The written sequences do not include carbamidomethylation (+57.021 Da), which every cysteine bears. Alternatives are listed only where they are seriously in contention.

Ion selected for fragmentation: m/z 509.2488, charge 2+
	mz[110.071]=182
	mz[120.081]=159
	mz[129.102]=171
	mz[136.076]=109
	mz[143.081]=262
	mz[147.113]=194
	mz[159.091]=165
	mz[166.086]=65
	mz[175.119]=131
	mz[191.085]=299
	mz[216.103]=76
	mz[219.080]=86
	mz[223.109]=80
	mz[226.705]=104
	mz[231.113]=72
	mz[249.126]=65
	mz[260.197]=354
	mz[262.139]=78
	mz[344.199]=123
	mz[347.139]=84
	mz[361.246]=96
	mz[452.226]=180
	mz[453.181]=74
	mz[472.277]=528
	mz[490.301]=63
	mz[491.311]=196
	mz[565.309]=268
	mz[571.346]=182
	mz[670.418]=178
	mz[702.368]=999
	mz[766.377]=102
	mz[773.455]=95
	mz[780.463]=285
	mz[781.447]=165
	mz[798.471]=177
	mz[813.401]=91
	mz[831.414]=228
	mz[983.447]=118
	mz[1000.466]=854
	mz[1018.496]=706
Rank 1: WEHLYNR - secure, 99%
PTMs: none
Precursor error: +0.2 ppm
Matched intensity: 28%
Peaks accounted for: 175.12: y1, 452.23: y3, 565.31: y4, 702.37: y5, 831.41: y6, 813.40: y6-H2O, 110.07: Imm-H, 136.08: Imm-Y, 159.09: Imm-W

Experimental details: This sample is of Homo sapiens origin. The sample: material: cell lysate immunoprecipitate; genotype: USP20-Flag overexpression; treatment: anti-Flag (USP20-Flag) pull-down. Digest: trypsin. The measurements were made on Orbitrap Exploris 480. Multiply charged fragments may be listed at their singly charged m/z, since the data were charge-deconvoluted.